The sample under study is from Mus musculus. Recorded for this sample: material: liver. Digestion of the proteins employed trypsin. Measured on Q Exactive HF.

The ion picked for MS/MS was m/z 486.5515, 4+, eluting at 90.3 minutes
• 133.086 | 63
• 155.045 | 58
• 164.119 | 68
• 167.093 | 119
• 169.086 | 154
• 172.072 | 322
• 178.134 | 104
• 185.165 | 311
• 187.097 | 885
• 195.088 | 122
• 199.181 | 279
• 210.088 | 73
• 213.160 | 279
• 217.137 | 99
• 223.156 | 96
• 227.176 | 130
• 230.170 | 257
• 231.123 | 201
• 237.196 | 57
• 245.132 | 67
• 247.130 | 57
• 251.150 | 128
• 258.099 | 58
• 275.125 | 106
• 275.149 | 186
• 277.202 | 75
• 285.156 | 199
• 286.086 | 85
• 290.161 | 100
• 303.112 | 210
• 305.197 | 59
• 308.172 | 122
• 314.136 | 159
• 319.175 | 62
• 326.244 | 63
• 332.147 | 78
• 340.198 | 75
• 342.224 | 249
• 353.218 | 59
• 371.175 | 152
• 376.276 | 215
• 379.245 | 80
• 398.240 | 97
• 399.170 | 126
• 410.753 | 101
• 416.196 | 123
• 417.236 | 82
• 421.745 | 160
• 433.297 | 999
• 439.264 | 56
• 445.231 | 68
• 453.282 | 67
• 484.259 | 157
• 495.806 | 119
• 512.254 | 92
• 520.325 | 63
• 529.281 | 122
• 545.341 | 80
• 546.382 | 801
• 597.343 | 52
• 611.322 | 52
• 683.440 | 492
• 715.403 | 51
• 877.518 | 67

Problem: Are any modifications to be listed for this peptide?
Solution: Yes, the peptide carries a TMT 6/10/11-plex tag on K16.

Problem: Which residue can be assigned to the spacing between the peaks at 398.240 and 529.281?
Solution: The residue matching the gap of 131.041 is methionine (M), residue mass 131.040.

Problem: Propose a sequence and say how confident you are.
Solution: LLGNMIVIVLGHHLGK[TMT6plex] (0.99)

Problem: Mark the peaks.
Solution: 199.18 is a2; 227.18 is b2; 230.17 is cleaved tag; 285.16 is internal LGN; 303.11 is internal GNM; 308.17 is internal LGH; 326.24 is internal IVI; 332.15 is internal GHH; 342.22 is y4(2+); 376.28 is y1; 398.24 is b4; 410.75 is y5(2+); 416.20 is internal LGNM; 433.30 is y2; 439.26 is y6(2+); 445.23 is internal LGHH; 495.81 is y7(2+); 512.25 is b5-NH3; 529.28 is b5; 545.34 is y8(2+); 546.38 is y3; 683.44 is y4; 877.52 is y6

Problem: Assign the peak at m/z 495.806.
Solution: Identity of m/z 495.806: y7(2+) - the last 7 residues (LGHHLGK), charge 2+.

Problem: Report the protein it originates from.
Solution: Hemoglobin subunit beta-1 (Hbb-b1, P02088), residues 106 to 121 (not unique: other genes encoding it, 3).

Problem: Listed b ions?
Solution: b2, b4 and b5.

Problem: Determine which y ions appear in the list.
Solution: y1, y2, y3, y4, y5, y6, y7 and y8.